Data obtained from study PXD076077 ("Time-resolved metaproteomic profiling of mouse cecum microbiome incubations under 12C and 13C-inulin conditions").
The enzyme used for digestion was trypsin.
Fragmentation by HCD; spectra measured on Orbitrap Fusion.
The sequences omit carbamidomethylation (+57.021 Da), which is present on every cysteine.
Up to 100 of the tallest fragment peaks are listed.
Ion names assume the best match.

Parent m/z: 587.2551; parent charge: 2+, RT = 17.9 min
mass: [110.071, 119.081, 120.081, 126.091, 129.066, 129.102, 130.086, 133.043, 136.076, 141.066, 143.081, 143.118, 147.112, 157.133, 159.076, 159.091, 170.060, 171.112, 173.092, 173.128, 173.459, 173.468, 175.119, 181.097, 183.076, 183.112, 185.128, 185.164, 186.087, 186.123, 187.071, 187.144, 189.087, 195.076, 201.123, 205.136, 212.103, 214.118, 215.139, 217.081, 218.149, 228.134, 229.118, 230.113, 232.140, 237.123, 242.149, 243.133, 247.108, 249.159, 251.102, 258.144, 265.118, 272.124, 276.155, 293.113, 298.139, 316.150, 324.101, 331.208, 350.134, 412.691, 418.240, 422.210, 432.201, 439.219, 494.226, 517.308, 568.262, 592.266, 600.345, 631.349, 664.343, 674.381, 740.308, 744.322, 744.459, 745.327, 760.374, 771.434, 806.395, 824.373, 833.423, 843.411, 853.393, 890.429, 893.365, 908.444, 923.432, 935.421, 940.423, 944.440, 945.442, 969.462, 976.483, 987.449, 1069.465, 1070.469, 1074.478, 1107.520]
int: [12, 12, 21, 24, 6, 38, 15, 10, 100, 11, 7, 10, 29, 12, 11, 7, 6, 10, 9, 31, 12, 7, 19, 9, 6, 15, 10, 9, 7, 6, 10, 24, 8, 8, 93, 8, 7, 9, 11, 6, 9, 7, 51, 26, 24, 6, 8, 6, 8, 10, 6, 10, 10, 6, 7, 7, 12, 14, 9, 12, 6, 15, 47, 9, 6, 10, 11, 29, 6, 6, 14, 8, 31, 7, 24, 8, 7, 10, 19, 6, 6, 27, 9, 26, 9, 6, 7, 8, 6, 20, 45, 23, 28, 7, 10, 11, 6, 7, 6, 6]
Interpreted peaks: immonium Y = 136.076, y4 = 418.240, y6 = 664.343, y5 = 517.308, y7 = 824.373, y2 = 232.140, y7-CH4SO = 760.374, y1 = 175.119, y7++ = 412.691, y6-CH4SO = 600.345, y3 = 331.208, y8++ = 494.226, a2 = 159.076, immonium C(cam) = 133.043, b2 = 187.071, b3 = 350.134
Interpretation: ADYCM[+15.9949]VSVGR [99%]
Modified residues: oxidation on M5
Theoretical neutral mass: 1172.4954 Da
Mass error: +0.2 ppm
Explained intensity: 26%
Stretches of unproven order: A1-D2